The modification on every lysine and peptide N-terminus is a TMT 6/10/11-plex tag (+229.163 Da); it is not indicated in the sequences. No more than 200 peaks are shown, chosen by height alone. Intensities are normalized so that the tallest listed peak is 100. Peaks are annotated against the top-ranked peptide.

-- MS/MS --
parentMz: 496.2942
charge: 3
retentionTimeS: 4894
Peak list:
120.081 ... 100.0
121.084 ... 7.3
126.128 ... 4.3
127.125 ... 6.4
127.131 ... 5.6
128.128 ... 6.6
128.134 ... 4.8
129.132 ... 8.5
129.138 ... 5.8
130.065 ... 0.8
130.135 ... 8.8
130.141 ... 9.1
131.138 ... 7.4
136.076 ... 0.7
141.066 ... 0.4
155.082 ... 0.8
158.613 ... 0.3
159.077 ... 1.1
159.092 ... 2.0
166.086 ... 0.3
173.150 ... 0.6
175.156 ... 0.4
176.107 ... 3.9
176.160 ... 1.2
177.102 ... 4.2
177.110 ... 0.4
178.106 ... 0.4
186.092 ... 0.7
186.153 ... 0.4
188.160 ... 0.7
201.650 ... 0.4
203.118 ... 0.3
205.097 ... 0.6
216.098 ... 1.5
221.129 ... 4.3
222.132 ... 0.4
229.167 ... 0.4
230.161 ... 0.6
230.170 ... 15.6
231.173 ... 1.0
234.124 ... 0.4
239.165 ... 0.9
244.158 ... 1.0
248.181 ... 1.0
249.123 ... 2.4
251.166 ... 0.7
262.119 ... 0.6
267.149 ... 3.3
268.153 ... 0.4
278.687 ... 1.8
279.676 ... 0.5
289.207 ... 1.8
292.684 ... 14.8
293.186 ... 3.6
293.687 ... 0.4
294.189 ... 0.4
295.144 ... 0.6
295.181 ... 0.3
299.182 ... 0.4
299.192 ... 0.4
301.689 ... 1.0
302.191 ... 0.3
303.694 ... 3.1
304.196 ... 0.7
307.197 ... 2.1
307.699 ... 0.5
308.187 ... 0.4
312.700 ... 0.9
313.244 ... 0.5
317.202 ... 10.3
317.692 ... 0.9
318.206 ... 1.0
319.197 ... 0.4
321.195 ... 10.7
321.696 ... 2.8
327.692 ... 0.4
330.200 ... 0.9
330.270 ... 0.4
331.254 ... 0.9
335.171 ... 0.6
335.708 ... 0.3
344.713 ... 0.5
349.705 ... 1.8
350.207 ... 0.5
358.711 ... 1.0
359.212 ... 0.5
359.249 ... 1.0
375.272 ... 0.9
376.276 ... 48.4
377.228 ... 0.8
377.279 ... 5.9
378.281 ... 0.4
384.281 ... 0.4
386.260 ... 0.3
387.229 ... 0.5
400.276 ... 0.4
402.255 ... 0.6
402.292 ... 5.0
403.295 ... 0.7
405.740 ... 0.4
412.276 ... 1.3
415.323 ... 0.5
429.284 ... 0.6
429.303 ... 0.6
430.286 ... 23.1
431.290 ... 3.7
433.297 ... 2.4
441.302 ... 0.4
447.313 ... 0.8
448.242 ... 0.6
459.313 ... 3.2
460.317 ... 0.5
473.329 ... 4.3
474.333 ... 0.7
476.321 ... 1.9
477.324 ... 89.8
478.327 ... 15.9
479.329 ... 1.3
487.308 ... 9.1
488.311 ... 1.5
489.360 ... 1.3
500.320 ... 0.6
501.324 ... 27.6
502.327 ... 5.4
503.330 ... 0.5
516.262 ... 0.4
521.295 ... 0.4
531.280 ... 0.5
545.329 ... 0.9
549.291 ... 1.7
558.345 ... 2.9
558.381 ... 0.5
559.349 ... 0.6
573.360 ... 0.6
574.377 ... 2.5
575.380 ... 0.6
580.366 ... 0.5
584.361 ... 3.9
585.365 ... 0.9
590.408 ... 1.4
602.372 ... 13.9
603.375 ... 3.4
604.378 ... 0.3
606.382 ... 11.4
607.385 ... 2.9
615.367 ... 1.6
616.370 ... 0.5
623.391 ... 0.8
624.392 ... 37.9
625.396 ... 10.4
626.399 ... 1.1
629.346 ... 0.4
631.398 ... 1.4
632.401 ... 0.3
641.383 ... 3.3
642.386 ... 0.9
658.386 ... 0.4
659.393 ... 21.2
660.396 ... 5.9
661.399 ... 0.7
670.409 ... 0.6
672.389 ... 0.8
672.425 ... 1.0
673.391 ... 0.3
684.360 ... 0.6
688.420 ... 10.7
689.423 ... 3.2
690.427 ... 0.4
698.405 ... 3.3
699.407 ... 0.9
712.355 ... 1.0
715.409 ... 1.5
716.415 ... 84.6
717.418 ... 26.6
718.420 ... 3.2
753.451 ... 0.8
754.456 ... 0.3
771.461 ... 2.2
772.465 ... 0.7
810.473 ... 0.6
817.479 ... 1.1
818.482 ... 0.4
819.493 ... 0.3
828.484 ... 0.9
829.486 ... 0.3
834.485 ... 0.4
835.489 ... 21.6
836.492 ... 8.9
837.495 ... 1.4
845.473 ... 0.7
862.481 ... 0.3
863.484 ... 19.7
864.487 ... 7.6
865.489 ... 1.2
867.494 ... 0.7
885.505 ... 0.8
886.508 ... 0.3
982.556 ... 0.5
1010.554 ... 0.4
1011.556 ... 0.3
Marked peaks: y(1) at 376.276 | y(2) at 477.324 | y(2)²⁺ at 239.165 | y(3) at 624.392 | y(3)²⁺ at 312.700 | y(4) at 771.461 | y(5) at 828.484 | y(6) at 885.505 | b(1) at 317.202 | b(2) at 430.286 | b(3) at 501.324 | b(4) at 602.372 | b(5) at 659.393 | b(6) at 716.415 | b(7) at 863.484 | b(8) at 1010.554 | y(1)-NH3 at 359.249 | y(2)-H2O at 459.313 | y(2)-H2O²⁺ at 230.161 | y(3)-H2O at 606.382 | y(3)-H2O²⁺ at 303.694 | y(4)-H2O at 753.451 | y(4)-H2O²⁺ at 377.228 | y(5)-H2O at 810.473 | y(5)-H2O²⁺ at 405.740 | y(6)-H2O at 867.494 | b(2)-H2O at 412.276 | b(4)-H2O at 584.361 | b(5)-H2O at 641.383 | b(6)-H2O at 698.405 | b(7)-H2O at 845.473 | a(1) at 289.207 | a(2) at 402.292 | a(3) at 473.329 | a(4) at 574.377 | a(5) at 631.398 | a(6) at 688.420 | a(7) at 835.489 | a(8) at 982.556 | int(TG-H2O) at 141.066 | int(TG) at 159.077 | int(GF-CO) at 177.102 | int(GF) at 205.097 | int(TGG) at 216.098 | int(FT-CO) at 221.129 | int(FT) at 249.123 | int(GGF) at 262.119 | int(FF-CO) at 267.149 | int(FF) at 295.144 | Imm-F at 120.081 | intact tag at 230.170 | reporter at 126.128 | reporter at 127.125 | reporter at 127.131 | reporter at 128.128 | reporter at 128.134 | reporter at 129.132 | reporter at 129.138 | reporter at 130.135 | reporter at 130.141 | reporter at 131.138 | Imm-F+i at 121.084 | int(GF-CO)+i at 178.106 | int(FT-CO)+i at 222.132 | intact tag+i at 231.173 | int(FF-CO)+i at 268.153 | y(3)-H2O²⁺+i at 304.196 | b(1)+i at 318.206 | y(1)+i at 377.279 | y(1)+2i at 378.281 | a(2)+i at 403.295 | b(2)+i at 431.290 | y(2)-H2O+i at 460.317 | a(3)+i at 474.333 | y(2)+i at 478.327 | y(2)+2i at 479.329 | b(3)+i at 502.327 | b(3)+2i at 503.330 | a(4)+i at 575.380 | b(4)-H2O+i at 585.365 | b(4)+i at 603.375 | b(4)+2i at 604.378 | y(3)-H2O+i at 607.385 | y(3)+i at 625.396 | y(3)+2i at 626.399 | a(5)+i at 632.401 | b(5)-H2O+i at 642.386 | b(5)+i at 660.396 | b(5)+2i at 661.399 | a(6)+i at 689.423 | a(6)+2i at 690.427 | b(6)-H2O+i at 699.407 | b(6)+i at 717.418 | b(6)+2i at 718.420 | y(4)-H2O+i at 754.456 | y(4)+i at 772.465 | y(5)+i at 829.486 | a(7)+i at 836.492 | a(7)+2i at 837.495 | b(7)+i at 864.487 | b(7)+2i at 865.489 | y(6)+i at 886.508 | b(8)+i at 1011.556
Sequences that fit:
1. SLATGGFFTK	99%
Formula: C64[13C]8H113N13[15N]2O18
Calculated monoisotopic mass: 1485.8597 Da
Mass error: +0.7 ppm
Explained intensity: 88%
Cleavages seen: 9 of 9
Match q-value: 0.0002

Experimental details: Sample origin: Drosophila melanogaster. Recorded for this sample: run type: fraction series; strain: w1118; material: thorax (skeletal muscle), male; mixed conditions: age 1 week and 8 weeks; fraction: 14. The peptides result from digestion with trypsin. These are HCD spectra acquired on Orbitrap Fusion.